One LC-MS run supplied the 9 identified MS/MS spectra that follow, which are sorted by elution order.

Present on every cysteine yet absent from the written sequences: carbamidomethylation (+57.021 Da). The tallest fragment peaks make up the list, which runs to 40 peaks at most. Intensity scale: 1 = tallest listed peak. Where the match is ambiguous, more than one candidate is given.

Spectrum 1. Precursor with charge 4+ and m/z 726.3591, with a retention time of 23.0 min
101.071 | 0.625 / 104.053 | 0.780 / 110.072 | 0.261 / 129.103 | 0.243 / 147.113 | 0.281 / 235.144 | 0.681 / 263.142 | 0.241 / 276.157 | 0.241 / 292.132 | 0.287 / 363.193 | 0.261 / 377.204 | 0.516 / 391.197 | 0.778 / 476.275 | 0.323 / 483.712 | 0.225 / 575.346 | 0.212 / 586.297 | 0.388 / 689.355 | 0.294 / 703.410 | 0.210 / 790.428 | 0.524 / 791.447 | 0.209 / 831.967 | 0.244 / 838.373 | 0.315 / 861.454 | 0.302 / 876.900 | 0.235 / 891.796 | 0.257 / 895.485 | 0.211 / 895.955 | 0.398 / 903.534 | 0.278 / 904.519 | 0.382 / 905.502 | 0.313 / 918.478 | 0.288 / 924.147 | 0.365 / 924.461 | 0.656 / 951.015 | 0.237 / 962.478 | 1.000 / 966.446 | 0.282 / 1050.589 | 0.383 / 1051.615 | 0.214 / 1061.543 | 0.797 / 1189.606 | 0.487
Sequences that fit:
#1 MPSHQGAEQQQQQHHVFISQVVTEK selected as M+1 | probable
Mods: none | Intensity explained: 43% | Backbone bonds with an ion: 13 of 24 | Stretches of unproven order: S3-Q9, Q10-H15
Ions assigned: imm Q at 101.071 | imm M at 104.053 | imm H at 110.072 | y1-H2O at 129.103 | y1 at 147.113 | y2 at 276.157 | y3 at 377.204 | y4 at 476.275 | b9++ at 483.712 | y5 at 575.346 | y6 at 703.410 | y7 at 790.428 | b15++ at 876.900 | y23+++ at 891.796 | y15-H2O++ at 895.485 | y15-NH3++ at 895.955 | y8 at 903.534 | y24+++ at 924.147 | y9 at 1050.589

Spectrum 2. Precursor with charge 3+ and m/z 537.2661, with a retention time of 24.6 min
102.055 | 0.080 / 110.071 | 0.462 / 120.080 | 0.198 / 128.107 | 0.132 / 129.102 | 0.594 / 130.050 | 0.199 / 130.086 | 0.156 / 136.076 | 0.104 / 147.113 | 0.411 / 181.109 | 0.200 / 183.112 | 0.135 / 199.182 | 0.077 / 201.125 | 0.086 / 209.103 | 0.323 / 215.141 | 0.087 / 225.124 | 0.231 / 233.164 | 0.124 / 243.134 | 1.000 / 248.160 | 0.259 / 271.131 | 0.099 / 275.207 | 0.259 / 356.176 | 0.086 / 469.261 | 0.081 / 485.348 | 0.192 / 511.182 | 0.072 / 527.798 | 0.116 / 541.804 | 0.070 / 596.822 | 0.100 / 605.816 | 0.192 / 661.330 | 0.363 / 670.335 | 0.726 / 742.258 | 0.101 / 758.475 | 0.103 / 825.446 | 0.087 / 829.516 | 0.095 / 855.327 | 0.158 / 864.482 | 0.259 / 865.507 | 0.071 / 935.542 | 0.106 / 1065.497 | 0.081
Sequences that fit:
#1 (ac)-DLEEDHACIPIKK | probable
Mods: acetylation on the N-terminus | Intensity explained: 64% | Backbone bonds with an ion: 5 of 12 | Stretches of unproven order: D1-L2, E4-I9, P10-I11
Ions assigned: imm E at 102.055 | imm H at 110.071 | y1-H2O at 129.102 | a1 at 130.050 | y1-NH3 at 130.086 | y1 at 147.113 | int HA-CO at 181.109 | int HA at 209.103 | a2 at 243.134 | b2 at 271.131 | y2 at 275.207 | y4 at 485.348 | int EEDH at 511.182 | y10++ at 605.816 | y11-H2O++ at 661.330 | y11++ at 670.335

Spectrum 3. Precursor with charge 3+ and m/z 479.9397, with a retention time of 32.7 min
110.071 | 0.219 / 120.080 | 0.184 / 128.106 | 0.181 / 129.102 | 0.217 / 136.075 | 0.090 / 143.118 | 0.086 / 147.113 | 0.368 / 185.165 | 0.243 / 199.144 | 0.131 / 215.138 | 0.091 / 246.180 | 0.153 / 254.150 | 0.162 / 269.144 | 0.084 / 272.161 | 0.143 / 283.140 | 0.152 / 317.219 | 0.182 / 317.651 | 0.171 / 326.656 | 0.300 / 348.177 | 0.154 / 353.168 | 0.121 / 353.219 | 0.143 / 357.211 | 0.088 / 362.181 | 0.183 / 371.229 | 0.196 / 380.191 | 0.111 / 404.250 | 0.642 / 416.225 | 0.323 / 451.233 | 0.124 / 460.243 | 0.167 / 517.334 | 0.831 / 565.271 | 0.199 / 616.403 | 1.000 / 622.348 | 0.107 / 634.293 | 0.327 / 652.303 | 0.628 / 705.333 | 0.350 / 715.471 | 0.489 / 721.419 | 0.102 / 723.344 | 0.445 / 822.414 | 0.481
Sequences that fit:
#1 (ac)-LSHANSAVVLSAVK | secure
Mods: acetylation on the N-terminus | Intensity explained: 82% | Backbone bonds with an ion: 11 of 13 | Stretches of unproven order: L1-H3
Ions assigned: imm H at 110.071 | a1 at 128.106 | y1-H2O at 129.102 | y1 at 147.113 | int VV at 199.144 | a2 at 215.138 | y2 at 246.180 | int LSA-H2O at 254.150 | int LSA at 272.161 | b5++ at 283.140 | y3 at 317.219 | b6-H2O++ at 317.651 | b6++ at 326.656 | b7-H2O++ at 353.168 | int SAVV at 357.211 | int VLSA at 371.229 | b3 at 380.191 | y4 at 404.250 | b4 at 451.233 | y5 at 517.334 | b5 at 565.271 | y6 at 616.403 | b6-H2O at 634.293 | b6 at 652.303 | b7-H2O at 705.333 | y7 at 715.471 | b7 at 723.344 | b8 at 822.414

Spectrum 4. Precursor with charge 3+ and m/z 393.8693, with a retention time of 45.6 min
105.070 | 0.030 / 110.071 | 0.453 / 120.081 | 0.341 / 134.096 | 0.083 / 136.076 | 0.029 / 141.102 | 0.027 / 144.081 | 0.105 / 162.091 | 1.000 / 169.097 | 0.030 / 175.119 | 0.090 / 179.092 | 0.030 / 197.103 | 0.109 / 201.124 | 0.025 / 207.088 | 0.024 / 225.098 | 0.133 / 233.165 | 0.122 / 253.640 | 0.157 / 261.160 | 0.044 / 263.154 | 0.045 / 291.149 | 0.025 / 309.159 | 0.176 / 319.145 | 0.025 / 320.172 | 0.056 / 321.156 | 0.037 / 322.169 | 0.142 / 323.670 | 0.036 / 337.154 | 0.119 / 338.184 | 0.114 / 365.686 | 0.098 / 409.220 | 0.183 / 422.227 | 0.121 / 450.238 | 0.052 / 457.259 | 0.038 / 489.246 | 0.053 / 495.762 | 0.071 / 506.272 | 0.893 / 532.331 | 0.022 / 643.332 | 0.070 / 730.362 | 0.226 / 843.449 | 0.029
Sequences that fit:
#1 (ac)-FFLSHPAYR | secure
Mods: acetylation on the N-terminus | Intensity explained: 92% | Backbone bonds with an ion: 8 of 8 | Stretches of unproven order: none
Ions assigned: imm H at 110.071 | imm F at 120.081 | imm Y at 136.076 | int PA-CO at 141.102 | a1 at 162.091 | int PA at 169.097 | y1 at 175.119 | int SH-CO at 197.103 | int LS at 201.124 | int SH-H2O at 207.088 | int SH at 225.098 | int FL-CO at 233.165 | y4++ at 253.640 | int FL at 261.160 | a2 at 309.159 | b2-H2O at 319.145 | y2-H2O at 320.172 | y2-NH3 at 321.156 | y5++ at 322.169 | b2 at 337.154 | y2 at 338.184 | y6++ at 365.686 | y3 at 409.220 | y7++ at 422.227 | b3 at 450.238 | y4-NH3 at 489.246 | y8++ at 495.762 | y4 at 506.272 | y5 at 643.332 | y6 at 730.362 | y7 at 843.449

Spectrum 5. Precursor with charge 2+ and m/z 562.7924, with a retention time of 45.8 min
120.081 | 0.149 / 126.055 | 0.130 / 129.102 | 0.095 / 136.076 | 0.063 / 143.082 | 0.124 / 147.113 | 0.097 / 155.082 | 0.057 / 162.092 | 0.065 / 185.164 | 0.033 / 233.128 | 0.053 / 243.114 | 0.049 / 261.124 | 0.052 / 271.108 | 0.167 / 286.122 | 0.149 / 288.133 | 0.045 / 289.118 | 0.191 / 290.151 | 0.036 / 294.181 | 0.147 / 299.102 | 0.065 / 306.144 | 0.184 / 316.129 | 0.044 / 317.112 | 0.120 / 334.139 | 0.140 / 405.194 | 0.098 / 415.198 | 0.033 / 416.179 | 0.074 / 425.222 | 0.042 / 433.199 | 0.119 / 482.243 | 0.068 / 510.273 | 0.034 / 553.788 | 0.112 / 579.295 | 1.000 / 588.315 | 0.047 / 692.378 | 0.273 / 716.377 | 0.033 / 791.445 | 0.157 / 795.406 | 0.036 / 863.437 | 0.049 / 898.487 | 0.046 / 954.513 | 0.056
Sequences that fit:
#1 (ac)-QYVIPGMFK | secure
Mods: acetylation on the N-terminus | Intensity explained: 71% | Backbone bonds with an ion: 8 of 8 | Stretches of unproven order: none
Ions assigned: imm F at 120.081 | y1-H2O at 129.102 | imm Y at 136.076 | a1 at 143.082 | y1 at 147.113 | int PG at 155.082 | int PGM at 286.122 | y5++ at 290.151 | y2 at 294.181 | a2 at 306.144 | b2-H2O at 316.129 | b2-NH3 at 317.112 | b2 at 334.139 | b3-H2O at 415.198 | b3-NH3 at 416.179 | y3 at 425.222 | y4 at 482.243 | precursor-H2O++ at 553.788 | y5 at 579.295 | y6 at 692.378 | y7 at 791.445 | y8 at 954.513

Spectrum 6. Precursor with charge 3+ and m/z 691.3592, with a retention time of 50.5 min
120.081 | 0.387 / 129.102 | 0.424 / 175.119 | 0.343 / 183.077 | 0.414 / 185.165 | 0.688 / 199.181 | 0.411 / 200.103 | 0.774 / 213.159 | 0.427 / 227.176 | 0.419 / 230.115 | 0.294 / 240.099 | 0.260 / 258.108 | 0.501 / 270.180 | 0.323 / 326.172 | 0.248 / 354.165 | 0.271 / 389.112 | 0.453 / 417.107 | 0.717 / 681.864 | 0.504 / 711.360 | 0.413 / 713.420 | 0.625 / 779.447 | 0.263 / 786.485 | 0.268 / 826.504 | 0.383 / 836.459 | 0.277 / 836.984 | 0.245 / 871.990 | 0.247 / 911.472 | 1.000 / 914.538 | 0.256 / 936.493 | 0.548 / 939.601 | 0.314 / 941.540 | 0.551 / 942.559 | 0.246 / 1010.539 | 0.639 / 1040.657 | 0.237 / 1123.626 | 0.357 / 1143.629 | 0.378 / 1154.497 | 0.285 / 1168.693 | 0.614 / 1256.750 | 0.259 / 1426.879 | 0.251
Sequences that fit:
#1 AQEANMGLLDEILKQEIR selected as M+1 | probable
Mods: none | Intensity explained: 23% | Backbone bonds with an ion: 7 of 17 | Stretches of unproven order: A1-Q2, M6-L9, D10-I12, L13-I17
Ions assigned: y1 at 175.119 | b2-NH3 at 183.077 | b2 at 200.103 | y13++ at 779.447 | y6 at 786.485 | y14++ at 836.459 | y15++ at 871.990 | y16++ at 936.493 | y9 at 1143.629 | b11-H2O at 1154.497

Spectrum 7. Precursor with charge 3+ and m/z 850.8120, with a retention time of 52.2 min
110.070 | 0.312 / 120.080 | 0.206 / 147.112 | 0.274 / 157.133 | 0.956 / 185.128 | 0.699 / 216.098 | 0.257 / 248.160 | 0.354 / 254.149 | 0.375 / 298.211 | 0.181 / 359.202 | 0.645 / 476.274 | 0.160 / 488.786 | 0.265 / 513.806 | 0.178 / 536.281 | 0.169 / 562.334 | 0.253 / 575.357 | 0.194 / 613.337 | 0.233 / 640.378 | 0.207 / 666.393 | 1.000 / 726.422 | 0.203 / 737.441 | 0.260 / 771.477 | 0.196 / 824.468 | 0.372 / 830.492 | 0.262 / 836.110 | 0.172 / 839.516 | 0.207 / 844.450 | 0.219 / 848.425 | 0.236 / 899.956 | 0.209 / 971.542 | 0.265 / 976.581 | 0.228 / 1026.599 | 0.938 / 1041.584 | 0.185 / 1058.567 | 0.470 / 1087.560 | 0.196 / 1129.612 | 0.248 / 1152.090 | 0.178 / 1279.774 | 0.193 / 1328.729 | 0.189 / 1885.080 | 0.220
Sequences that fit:
#1 GPTPGPPLIPVPVGAAASFSAPPIPSR | probable
Mods: none | Intensity explained: 45% | Backbone bonds with an ion: 11 of 26 | Stretches of unproven order: G1-I9, P10-V11, P12-V13, P22-I24, P25-R27
Ions assigned: imm F at 120.080 | int PVG at 254.149 | y3 at 359.202 | int PGPPLI at 575.357 | y6 at 666.393 | y7 at 737.441 | y8 at 824.468 | b9 at 830.492 | y9 at 971.542 | b11 at 1026.599 | y10 at 1058.567 | y11 at 1129.612 | b14 at 1279.774 | y14 at 1328.729

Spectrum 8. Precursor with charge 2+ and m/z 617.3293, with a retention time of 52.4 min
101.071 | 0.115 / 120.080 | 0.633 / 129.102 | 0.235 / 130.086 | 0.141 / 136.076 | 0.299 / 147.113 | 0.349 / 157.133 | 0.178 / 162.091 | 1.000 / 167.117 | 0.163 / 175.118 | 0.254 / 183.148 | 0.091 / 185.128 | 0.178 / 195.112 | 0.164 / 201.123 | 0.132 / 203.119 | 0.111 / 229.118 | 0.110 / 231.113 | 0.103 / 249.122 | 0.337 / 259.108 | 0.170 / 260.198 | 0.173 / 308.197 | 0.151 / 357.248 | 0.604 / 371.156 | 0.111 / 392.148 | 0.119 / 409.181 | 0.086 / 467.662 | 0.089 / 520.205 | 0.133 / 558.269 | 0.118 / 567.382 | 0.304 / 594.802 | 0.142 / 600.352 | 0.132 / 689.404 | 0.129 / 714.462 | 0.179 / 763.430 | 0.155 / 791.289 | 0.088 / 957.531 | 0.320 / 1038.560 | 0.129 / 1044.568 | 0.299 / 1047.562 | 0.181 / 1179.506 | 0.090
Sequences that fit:
#1 (ac)-FSDQFPLPLK | secure
Mods: acetylation on the N-terminus | Intensity explained: 62% | Backbone bonds with an ion: 8 of 9 | Stretches of unproven order: P6-L7
Ions assigned: imm Q at 101.071 | imm F at 120.080 | y1-H2O at 129.102 | y1-NH3 at 130.086 | y1 at 147.113 | a1 at 162.091 | a2 at 249.122 | b2-H2O at 259.108 | y2 at 260.198 | int PLP at 308.197 | y3 at 357.248 | b3 at 392.148 | b4 at 520.205 | y5 at 567.382 | y6 at 714.462 | y8 at 957.531 | y9 at 1044.568

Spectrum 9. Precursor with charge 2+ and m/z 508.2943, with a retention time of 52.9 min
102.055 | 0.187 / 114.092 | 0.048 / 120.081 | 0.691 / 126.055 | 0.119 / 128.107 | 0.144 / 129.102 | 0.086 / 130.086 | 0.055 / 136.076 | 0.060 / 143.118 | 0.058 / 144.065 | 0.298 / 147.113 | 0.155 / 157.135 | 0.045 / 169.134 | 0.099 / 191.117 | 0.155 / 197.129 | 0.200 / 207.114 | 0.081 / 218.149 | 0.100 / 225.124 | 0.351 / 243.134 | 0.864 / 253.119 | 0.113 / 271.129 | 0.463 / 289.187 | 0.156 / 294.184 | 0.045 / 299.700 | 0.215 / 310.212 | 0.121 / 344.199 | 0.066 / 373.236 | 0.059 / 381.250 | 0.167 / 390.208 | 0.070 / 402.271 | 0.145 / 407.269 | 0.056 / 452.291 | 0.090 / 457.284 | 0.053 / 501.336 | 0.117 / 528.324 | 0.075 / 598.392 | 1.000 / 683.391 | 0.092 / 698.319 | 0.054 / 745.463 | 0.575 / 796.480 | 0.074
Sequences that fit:
#1 (ac)-EVFPVLAAK | secure
Mods: acetylation on the N-terminus | Intensity explained: 79% | Backbone bonds with an ion: 7 of 8 | Stretches of unproven order: E1-V2
Ions assigned: imm E at 102.055 | imm F at 120.081 | y1-H2O at 129.102 | y1-NH3 at 130.086 | a1 at 144.065 | y1 at 147.113 | int PV-CO at 169.134 | int PV at 197.129 | y2 at 218.149 | a2 at 243.134 | b2-H2O at 253.119 | b2 at 271.129 | y3 at 289.187 | y6++ at 299.700 | int PVL at 310.212 | int VFP at 344.199 | y7++ at 373.236 | int PVLA at 381.250 | y4 at 402.271 | int FPVL at 457.284 | y5 at 501.336 | y6 at 598.392 | y7 at 745.463

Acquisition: The sample was taken from Homo sapiens. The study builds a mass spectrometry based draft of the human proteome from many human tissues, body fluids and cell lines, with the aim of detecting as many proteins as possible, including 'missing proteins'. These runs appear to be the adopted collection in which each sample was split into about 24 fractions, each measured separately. Proteins were proteolysed with trypsin. Peptides were fragmented with HCD.